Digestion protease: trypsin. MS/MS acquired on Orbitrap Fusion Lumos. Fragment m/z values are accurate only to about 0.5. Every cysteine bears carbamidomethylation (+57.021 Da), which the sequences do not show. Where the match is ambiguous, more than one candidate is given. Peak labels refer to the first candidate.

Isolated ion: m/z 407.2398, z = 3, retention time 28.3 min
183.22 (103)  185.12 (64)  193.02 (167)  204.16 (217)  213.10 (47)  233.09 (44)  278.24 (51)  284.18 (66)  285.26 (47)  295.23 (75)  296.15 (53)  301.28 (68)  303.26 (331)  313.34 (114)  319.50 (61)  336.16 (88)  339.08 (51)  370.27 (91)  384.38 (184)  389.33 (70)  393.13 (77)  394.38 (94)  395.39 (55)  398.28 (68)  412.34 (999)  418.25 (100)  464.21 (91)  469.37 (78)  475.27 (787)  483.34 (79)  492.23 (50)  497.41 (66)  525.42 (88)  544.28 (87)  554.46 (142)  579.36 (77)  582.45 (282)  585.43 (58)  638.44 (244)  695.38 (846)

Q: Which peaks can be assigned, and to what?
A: 183.22 = b2-NH3, 204.16 = y2, 295.23 = b3-H2O, 303.26 = y3, 313.34 = b3, 384.38 = a4, 394.38 = b4-H2O, 412.34 = b4, 418.25 = y4, 475.27 = y5, 497.41 = a5, 525.42 = b5, 582.45 = b6, 638.44 = y6, 695.38 = y7

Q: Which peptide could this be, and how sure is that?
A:
- KALVIGYGDVGK, very high, 99%